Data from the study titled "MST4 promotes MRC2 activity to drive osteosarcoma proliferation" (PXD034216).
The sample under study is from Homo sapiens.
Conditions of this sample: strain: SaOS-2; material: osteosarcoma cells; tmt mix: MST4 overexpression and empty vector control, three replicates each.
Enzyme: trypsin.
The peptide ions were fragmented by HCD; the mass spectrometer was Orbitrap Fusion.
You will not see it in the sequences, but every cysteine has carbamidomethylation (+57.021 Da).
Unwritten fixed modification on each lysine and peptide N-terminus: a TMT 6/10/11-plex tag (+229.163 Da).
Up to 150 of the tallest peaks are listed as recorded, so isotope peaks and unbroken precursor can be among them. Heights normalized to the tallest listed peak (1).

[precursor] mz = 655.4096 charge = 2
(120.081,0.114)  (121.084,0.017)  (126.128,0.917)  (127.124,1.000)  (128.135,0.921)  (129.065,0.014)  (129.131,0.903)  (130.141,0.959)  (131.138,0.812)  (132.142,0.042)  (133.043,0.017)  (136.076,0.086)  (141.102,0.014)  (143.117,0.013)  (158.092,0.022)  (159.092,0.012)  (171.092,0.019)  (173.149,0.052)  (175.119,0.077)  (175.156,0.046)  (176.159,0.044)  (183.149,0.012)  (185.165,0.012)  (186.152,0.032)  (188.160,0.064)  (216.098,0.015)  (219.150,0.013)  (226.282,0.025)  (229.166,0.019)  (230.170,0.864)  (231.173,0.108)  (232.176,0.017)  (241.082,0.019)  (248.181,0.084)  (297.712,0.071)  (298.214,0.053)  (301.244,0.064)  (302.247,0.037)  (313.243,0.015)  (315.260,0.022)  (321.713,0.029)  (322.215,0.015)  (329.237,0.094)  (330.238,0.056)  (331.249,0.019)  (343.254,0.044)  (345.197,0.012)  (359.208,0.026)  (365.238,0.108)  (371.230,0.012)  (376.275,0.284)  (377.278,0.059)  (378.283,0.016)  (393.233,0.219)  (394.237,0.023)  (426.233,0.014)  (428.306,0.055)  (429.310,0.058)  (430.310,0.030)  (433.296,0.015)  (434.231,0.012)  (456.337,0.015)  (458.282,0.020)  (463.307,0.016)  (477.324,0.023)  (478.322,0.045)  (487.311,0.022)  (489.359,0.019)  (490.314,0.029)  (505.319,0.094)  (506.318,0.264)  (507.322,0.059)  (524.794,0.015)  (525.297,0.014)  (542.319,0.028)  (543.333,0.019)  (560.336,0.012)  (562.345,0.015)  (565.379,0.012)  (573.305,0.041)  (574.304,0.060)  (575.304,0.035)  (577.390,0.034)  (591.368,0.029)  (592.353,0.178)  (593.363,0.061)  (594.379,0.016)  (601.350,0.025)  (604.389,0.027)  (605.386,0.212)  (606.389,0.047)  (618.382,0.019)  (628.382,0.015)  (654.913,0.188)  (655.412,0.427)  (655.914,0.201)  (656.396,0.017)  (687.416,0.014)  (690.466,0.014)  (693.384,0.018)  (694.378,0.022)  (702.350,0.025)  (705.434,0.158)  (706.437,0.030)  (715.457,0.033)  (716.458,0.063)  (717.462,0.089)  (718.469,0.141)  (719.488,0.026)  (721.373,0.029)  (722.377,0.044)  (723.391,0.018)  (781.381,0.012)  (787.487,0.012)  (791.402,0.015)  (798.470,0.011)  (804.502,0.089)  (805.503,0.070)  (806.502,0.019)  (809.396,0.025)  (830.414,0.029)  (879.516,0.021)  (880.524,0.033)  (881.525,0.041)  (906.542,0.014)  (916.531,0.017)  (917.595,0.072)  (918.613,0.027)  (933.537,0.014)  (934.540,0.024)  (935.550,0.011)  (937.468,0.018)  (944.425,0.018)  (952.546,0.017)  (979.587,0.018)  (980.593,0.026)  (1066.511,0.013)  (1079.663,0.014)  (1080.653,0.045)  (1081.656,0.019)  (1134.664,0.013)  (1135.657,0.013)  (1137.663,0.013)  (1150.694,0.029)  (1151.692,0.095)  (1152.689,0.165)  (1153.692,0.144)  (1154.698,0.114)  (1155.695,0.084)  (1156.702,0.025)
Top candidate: YLVISEK - almost certain, 99%
Modified residues: only the fixed ones; Elemental formula: C56[13C]8H106N10[15N]2O16; Mass error: -0.9 ppm; Backbone bonds with an ion: 6 of 6; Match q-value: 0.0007; Protein match: Leucine-rich repeat-containing protein 42 (LRRC42, Q9Y546); Species: Homo sapiens; Order not shown by the fragments: none
Peak identities: 126.128 is reporter | 127.124 is reporter | 128.135 is reporter | 129.131 is reporter | 130.141 is reporter | 131.138 is reporter | 132.142 is reporter 13C | 136.076 is Imm-Y | 230.170 is intact tag | 231.173 is intact tag 13C | 232.176 is intact tag 13C2 | 365.238 is a(1) | 376.275 is y(1) | 377.278 is y(1) 13C | 378.283 is y(1) 13C2 | 393.233 is b(1) | 394.237 is b(1) 13C | 478.322 is a(2) | 487.311 is y(2)-H2O | 505.319 is y(2) | 506.318 is b(2) | 507.322 is b(2) 13C | 577.390 is a(3) | 592.353 is y(3) | 605.386 is b(3) | 606.389 is b(3) 13C | 655.412 is prec++ | 655.914 is prec++ 13C | 705.434 is y(4) | 706.437 is y(4) 13C | 718.469 is b(4) | 787.487 is b(5)-H2O | 804.502 is y(5) | 805.503 is y(5) 13C | 806.502 is y(5) 13C2 | 916.531 is b(6)-H2O | 917.595 is y(6) | 934.540 is b(6) | 935.550 is b(6) 13C